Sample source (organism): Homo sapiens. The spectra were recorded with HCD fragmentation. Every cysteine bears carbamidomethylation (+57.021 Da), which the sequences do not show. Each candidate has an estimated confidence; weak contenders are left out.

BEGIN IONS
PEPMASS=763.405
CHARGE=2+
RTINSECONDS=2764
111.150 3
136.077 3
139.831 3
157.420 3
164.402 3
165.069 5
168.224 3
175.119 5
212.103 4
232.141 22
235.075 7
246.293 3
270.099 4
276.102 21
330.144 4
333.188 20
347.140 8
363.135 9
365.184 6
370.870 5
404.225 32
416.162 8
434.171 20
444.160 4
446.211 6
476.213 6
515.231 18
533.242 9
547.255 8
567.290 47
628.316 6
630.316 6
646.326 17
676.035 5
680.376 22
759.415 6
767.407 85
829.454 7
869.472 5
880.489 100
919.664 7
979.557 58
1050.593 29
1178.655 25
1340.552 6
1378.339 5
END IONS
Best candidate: ISM[Oxidation]QAVLSLYATGR
Probability: 0.99
Mods: oxidation on M3; Share of listed intensity explained: 81%; Bonds covered: 11 of 13
Ions assigned: immonium Y at 136.077 | y1 at 175.119 | y2 at 232.141 | internal SM[Oxidation] at 235.075 | internal M[Oxidation]Q at 276.102 | b3-H2O at 330.144 | y3 at 333.188 | internal M[Oxidation]QA at 347.140 | internal SM[Oxidation]Q at 363.135 | y4 at 404.225 | internal SM[Oxidation]QA at 434.171 | b4 at 476.213 | b5 at 547.255 | y5 at 567.290 | b6-H2O at 628.316 | b6 at 646.326 | y6 at 680.376 | b7 at 759.415 | y7 at 767.407 | y8 at 880.489 | y9 at 979.557 | y10 at 1050.593 | y11 at 1178.655